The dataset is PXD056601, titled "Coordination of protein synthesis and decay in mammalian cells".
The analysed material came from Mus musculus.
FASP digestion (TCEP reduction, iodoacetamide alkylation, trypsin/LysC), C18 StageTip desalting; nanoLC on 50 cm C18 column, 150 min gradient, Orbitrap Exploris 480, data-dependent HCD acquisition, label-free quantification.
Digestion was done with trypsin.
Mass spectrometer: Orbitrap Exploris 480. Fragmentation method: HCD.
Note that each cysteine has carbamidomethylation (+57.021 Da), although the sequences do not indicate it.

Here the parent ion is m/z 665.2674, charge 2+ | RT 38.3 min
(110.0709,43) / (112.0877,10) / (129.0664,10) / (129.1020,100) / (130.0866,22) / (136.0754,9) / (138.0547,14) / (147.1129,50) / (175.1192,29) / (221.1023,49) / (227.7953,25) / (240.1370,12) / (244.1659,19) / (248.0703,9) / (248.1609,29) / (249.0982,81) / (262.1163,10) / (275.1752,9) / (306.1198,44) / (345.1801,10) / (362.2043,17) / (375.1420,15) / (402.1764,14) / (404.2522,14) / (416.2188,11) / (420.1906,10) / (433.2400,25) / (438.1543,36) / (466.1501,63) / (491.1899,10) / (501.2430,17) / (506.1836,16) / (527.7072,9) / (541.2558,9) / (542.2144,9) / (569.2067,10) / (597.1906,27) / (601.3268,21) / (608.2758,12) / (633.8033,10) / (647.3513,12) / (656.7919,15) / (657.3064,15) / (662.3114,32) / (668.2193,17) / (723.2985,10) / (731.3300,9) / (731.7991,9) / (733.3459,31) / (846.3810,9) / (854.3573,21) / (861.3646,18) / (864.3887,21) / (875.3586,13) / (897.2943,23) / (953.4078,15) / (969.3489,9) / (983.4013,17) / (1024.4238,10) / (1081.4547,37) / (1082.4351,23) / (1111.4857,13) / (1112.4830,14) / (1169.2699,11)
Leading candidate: [-17.0265]-QHGCMANDANTK
Confidence in the match: 0.99
Molecular formula: C51H80N18O20S2 | Calculated mass: 1328.5238 Da | Bonds covered: 9 of 11 | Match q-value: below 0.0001 | Source protein: ADP-ribosylation factor GTPase-activating protein 2 (Arfgap2, Q99K28) | Organism: Mus musculus
Explained peaks:
(110.0709,43) "imm(H)" / (112.0877,10) "?" / (129.0664,10) "?" / (129.1020,100) "y1-H2O" / (130.0866,22) "y1-NH3" / (136.0754,9) "?" / (138.0547,14) "?" / (147.1129,50) "y1" / (175.1192,29) "?" / (221.1023,49) "a2" / (227.7953,25) "?" / (240.1370,12) "?" / (244.1659,19) "?" / (248.0703,9) "?" / (248.1609,29) "y2" / (249.0982,81) "b2" / (262.1163,10) "?" / (275.1752,9) "?" / (306.1198,44) "b3" / (345.1801,10) "y3-NH3" / (362.2043,17) "y3" / (375.1420,15) "?" / (402.1764,14) "?" / (404.2522,14) "?" / (416.2188,11) "y4-NH3" / (420.1906,10) "?" / (433.2400,25) "y4" / (438.1543,36) "a4" / (466.1501,63) "b4" / (491.1899,10) "?" / (501.2430,17) "?" / (506.1836,16) "?" / (527.7072,9) "?" / (541.2558,9) "?" / (542.2144,9) "?" / (569.2067,10) "?" / (597.1906,27) "b5" / (601.3268,21) "?" / (608.2758,12) "?" / (633.8033,10) "?" / (647.3513,12) "?" / (656.7919,15) "?" / (657.3064,15) "?" / (662.3114,32) "y6" / (668.2193,17) "?" / (723.2985,10) "?" / (731.3300,9) "?" / (731.7991,9) "?" / (733.3459,31) "y7" / (846.3810,9) "y8-H2O" / (854.3573,21) "?" / (861.3646,18) "?" / (864.3887,21) "y8" / (875.3586,13) "?" / (897.2943,23) "b8" / (953.4078,15) "?" / (969.3489,9) "?" / (983.4013,17) "?" / (1024.4238,10) "y9" / (1081.4547,37) "?" / (1082.4351,23) "?" / (1111.4857,13) "?" / (1112.4830,14) "?" / (1169.2699,11) "?"